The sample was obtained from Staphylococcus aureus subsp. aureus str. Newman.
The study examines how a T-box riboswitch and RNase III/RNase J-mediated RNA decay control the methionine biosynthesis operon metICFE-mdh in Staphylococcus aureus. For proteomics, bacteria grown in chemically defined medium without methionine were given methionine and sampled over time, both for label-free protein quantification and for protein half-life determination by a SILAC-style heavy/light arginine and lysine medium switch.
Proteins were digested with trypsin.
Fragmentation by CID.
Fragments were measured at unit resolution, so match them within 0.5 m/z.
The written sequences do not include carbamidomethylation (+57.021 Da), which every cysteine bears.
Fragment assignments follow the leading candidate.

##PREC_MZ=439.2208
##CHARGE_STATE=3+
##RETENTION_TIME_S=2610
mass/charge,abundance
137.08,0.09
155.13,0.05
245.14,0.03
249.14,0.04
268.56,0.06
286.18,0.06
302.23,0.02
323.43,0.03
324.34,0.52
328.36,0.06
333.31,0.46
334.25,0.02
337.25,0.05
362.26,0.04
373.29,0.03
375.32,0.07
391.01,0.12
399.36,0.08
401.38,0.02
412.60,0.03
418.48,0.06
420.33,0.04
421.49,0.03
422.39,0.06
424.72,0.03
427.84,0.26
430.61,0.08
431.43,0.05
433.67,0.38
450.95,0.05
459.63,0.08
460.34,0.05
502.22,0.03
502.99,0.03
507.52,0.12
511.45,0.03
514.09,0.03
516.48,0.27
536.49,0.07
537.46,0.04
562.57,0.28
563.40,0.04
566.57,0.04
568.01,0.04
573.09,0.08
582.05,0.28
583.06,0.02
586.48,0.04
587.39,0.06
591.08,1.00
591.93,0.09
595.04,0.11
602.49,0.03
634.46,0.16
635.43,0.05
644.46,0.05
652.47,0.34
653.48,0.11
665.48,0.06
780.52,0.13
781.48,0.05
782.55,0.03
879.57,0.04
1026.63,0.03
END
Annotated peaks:
324.34 → y5-H2O++
333.31 → y5++
433.67 → prec-H2O+++
780.52 → y6 or b7
391.01 → y6++ or b7++
459.63 → b8++
399.36 → y3
665.48 → y5
Sequences that fit:
#1 LPVEPDEHR(+10.01)VD | likely, 75%
#2 something unlisted | long shot, 25%
Measured neutral mass: 1314.641 Da